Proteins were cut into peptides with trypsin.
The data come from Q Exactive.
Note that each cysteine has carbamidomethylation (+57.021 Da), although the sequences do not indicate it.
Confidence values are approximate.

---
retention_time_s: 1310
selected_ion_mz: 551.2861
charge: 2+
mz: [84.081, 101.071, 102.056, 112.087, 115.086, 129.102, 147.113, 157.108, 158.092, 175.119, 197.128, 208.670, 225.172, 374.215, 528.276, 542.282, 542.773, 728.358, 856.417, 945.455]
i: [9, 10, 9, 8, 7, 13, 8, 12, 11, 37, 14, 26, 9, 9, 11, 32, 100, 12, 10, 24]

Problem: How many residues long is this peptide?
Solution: Peptide length = 9 residues.

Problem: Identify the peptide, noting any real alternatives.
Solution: RLEEAEQAR
Confidence in the match: 99%

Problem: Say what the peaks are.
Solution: imm(Q) (101.071) | imm(E) (102.056) | imm(R-NH3) (112.087) | y1-H2O (157.108) | y1-NH3 (158.092) | y1 (175.119) | y3 (374.215) | b4 (528.276) | prec-H2O++ (542.282) | prec-NH3++ (542.773) | b6 (728.358) | b7 (856.417) | y8 (945.455)

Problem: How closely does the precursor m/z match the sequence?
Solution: From the calculated m/z, 551.2860, an error of +0.2 ppm follows.

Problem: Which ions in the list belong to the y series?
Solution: y1, y3 and y8.

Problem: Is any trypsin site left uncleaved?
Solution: Yes, 1; the enzyme did not cut after R1.

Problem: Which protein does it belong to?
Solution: Enoyl-CoA hydratase (RAM_31335, A0A9R0P1Q7), residues 35 to 43.